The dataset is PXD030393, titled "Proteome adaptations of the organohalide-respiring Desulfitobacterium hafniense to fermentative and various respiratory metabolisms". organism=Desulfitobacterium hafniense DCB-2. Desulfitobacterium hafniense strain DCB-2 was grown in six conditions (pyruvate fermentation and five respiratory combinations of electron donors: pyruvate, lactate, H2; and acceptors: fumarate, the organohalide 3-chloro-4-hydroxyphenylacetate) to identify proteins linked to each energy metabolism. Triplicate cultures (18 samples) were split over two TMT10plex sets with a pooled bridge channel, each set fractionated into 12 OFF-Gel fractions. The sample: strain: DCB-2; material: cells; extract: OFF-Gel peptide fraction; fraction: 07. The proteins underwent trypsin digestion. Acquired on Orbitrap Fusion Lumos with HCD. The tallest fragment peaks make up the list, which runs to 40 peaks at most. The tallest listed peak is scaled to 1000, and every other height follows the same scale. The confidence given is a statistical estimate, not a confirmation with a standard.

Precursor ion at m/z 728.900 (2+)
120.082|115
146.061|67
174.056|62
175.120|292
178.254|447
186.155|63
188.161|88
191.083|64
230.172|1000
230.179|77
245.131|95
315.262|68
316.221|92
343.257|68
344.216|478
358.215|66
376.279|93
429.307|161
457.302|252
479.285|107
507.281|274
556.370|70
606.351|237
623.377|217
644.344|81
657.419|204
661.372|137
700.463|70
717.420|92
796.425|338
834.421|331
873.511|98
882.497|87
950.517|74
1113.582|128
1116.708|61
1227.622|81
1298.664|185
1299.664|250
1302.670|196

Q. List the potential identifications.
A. [TMT6plex]-NYVW[Trp->Kynurenin]PFLER
Assignment confidence: 0.90

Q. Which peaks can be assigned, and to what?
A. 120.08 [immonium F]; 175.12 [y1]; 230.17 [tag ion]; 316.22 [a1]; 344.22 [b1]; 358.22 [int(PFL)]; 479.29 [a2]; 507.28 [b2]; 606.35 [b3]; 644.34 [y5-17]; 661.37 [y5]; 796.43 [b4]; 834.42 [y6-17]; 950.52 [y7]; 1113.58 [y8]

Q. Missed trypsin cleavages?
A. No missed sites.

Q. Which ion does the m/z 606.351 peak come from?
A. m/z: 606.351 | Ion: b3 | Description: the first 3 residues (NYV), charge 1+